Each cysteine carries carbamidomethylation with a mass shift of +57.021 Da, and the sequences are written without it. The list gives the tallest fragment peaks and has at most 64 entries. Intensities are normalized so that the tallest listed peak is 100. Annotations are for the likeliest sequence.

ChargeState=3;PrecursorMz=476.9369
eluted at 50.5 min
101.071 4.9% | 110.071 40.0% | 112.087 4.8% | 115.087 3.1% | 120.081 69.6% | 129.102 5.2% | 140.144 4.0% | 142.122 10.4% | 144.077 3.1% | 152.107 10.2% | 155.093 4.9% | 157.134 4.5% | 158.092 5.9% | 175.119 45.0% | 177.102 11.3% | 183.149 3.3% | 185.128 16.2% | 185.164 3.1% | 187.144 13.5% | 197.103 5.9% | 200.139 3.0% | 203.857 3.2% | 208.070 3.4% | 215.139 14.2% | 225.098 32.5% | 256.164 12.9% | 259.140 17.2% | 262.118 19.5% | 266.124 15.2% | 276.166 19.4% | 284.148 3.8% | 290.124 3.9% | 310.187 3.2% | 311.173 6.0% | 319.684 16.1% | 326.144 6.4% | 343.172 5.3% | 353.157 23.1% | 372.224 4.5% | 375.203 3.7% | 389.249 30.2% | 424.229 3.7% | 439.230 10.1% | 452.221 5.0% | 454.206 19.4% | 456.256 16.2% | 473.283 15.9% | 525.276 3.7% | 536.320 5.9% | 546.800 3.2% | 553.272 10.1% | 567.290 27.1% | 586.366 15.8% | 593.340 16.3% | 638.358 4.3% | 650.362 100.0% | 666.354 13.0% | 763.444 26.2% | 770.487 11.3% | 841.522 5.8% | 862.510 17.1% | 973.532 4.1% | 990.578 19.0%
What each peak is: 175.119 -> y(1) | 276.166 -> y(2) | 389.249 -> y(3) | 536.320 -> y(4) | 593.340 -> y(5) | 650.362 -> y(6) | 763.444 -> y(7) | 862.510 -> y(8) | 990.578 -> y(9) | 215.139 -> b(2) | 439.230 -> b(4) | 567.290 -> b(5) | 284.148 -> b(5)(2+) | 666.354 -> b(6) | 158.092 -> y(1)-NH3 | 259.140 -> y(2)-NH3 | 372.224 -> y(3)-NH3 | 187.144 -> a(2) | 638.358 -> a(6) | 197.103 -> int SH-CO | 225.098 -> int SH | 262.118 -> int GGF | 266.124 -> int HQ | 326.144 -> int TSH | 353.157 -> int SHQ | 375.203 -> int IGGF | 452.221 -> int SHQV | 454.206 -> int TSHQ | 101.071 -> imm. Q | 110.071 -> imm. H | 112.087 -> imm. R-NH3 | 120.081 -> imm. F
Match: LTSHQVIGGFLTR [very high]
Calculated monoisotopic mass: 1427.7885 Da
Precursor mass error: +0.3 ppm
Explained intensity: 74%
Bond coverage: 10 of 12
Observed mass: 1427.789 Da

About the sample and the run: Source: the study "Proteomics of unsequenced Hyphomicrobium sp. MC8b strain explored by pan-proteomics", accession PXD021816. In terms of species, the sample is from Hyphomicrobium sp. MC8b. Sample details: strain: MC8b; material: cells; medium: mineral minimal medium; time: exponential phase; genome: PRJEB40967. Digestion protease: trypsin. Instrument of acquisition: Q Exactive HF.